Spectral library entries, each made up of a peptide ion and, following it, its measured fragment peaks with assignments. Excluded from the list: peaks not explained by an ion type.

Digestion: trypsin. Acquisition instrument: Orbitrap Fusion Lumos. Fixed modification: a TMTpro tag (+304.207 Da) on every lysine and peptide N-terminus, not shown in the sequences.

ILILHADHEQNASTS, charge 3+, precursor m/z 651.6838
207.098; I=28 = y2 / 258.108; I=18 = internal EQ / 305.214; I=22 = whole tag / 324.131; I=10 = internal HAD / 390.304; I=6 = a1 /
418.298; I=44 = b1 / 447.808; I=25 = b5^2 / 531.382; I=77 = b2 / 540.840; I=57 = b7^2 / 609.368; I=55 = b8^2 /
644.465; I=100 = b3 / 673.890; I=87 = b9^2 / 737.919; I=66 = b10^2 / 757.548; I=75 = b4 / 794.941; I=54 = b11^2 /
830.459; I=27 = b12^2 / 864.972; I=18 = b13-18^2 / 894.612; I=18 = b5 / 1080.677; I=21 = b7 / 1642.870; I=9 = b12-17
Probability correct: 0.99

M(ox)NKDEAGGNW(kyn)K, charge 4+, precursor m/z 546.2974
217.081; I=3 = internal DE-28 / 229.092; I=4 = internal GGN / 245.077; I=4 = internal DE / 305.215; I=37 = whole tag / 451.321; I=100 = y1 /
452.251; I=14 = b1 / 499.801; I=29 = b3^2 / 557.315; I=38 = b4^2 / 621.837; I=30 = b5^2 / 624.368; I=9 = y2-17 /
641.396; I=14 = y2 / 657.355; I=9 = b6^2 / 714.375; I=7 = b8^2 / 771.399; I=3 = b9^2 / 795.433; I=3 = y4-17 /
852.457; I=7 = y5-17 / 869.479; I=4 = y5 / 923.494; I=2 = y6-17
Probability correct: 0.90